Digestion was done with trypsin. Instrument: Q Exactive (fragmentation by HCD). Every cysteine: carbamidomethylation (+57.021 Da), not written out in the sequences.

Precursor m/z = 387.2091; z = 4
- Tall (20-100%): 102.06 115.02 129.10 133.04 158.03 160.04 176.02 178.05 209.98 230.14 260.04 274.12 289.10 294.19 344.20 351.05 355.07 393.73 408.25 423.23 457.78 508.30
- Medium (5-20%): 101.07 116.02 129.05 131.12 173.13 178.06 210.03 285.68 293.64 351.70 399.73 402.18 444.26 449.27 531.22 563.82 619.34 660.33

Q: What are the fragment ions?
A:
* 408.25 = y6++
* 457.78 = y7++
* 294.19 = y4++
* 129.10 = y1-H2O+
* 274.12 = b2+
* 508.30 = y8++
* 102.06 = immonium E
* 133.04 = immonium C(cam)
* 399.73 = y6-NH3++
* 402.18 = b3+
* 351.70 = y5++
* 101.07 = immonium Q
* 449.27 = y7-NH3++
* 531.22 = b4+
* 285.68 = y4-NH3++
* 563.82 = y9-H2O++

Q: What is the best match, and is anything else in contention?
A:
1. ICQETVIDRRQK [firm]

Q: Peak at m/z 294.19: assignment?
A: The peak at m/z 294.19 is y4++: the last 4 residues (RRQK), charge 2+.

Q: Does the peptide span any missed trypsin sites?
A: Missed cleavages: 2; C-terminal to R9 and R10.